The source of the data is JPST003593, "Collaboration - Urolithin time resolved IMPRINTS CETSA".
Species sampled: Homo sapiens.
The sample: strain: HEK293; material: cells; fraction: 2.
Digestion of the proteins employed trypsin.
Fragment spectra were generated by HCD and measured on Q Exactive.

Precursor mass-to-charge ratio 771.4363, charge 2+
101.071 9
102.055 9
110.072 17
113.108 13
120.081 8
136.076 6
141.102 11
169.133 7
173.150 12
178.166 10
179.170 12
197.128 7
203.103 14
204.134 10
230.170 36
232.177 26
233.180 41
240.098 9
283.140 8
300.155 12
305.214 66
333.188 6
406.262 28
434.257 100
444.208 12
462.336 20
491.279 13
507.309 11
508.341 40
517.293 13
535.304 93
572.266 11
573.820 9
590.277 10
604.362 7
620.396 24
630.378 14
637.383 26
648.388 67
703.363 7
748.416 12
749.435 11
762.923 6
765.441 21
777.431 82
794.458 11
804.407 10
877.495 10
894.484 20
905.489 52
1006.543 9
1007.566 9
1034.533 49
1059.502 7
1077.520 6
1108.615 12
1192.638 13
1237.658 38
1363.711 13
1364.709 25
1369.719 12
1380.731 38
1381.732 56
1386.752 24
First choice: (+304.21)-ETIEQE(+57.02)K(+304.21) [0.90]
Modified residues: a TMTpro tag on the N-terminus, carbamidomethylation on E6 and a TMTpro tag on K7; Elemental formula: C54[13C]14H114N12[15N]4O23; Monoisotopic mass: 1540.8594 Da; Intensity explained: 50%; Bonds covered: 5 of 6; Measured neutral mass: 1540.858 Da
Assigned peaks: imm Q at 101.071; imm E at 102.055; intact tag at 305.214; a1+ at 406.262; b1+ at 434.257; a2+ at 507.309; b2-H2O+ at 517.293; b2+ at 535.304; a3+ at 620.396; b3-H2O+ at 630.378; y2+ at 637.383; b3+ at 648.388; y3-NH3+ at 748.416; a4+ at 749.435; precursor-NH3++ at 762.923; y3+ at 765.441; b4+ at 777.431; a5+ at 877.495; y4+ at 894.484; b5+ at 905.489; y5+ at 1007.566; y6+ at 1108.615